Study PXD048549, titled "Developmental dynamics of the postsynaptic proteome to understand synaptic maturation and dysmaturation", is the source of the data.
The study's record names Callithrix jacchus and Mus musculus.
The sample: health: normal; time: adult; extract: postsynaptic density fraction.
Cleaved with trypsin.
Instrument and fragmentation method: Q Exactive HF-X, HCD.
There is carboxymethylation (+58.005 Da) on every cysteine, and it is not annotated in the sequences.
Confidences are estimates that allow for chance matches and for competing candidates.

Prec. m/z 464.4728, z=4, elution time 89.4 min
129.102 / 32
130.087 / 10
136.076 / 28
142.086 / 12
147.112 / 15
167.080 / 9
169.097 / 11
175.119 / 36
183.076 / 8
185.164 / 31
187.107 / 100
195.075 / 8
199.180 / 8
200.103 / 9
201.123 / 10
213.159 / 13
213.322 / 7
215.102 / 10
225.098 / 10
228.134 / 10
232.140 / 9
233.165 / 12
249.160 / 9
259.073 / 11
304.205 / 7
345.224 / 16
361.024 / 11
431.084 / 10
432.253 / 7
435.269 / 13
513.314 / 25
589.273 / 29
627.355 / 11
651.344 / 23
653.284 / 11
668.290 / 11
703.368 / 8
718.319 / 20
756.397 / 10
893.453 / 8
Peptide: DVAQCHLHHENPALGR, 0.99
Modifications: only the fixed ones
Formula: C77H119N27O25S
Monoisotopic mass: 1853.8591 Da
Mass error: +1.6 ppm
Observed mass: 1853.862 Da
Stretches of unproven order: D1-V2, A3-H8, P12-A13
Peak identities: y1 (175.12) | a2 (187.11) | b2 (215.10) | y2 (232.14) | y3 (345.22) | y5 (513.31) | y6 (627.36) | y7 (756.40) | y8 (893.45)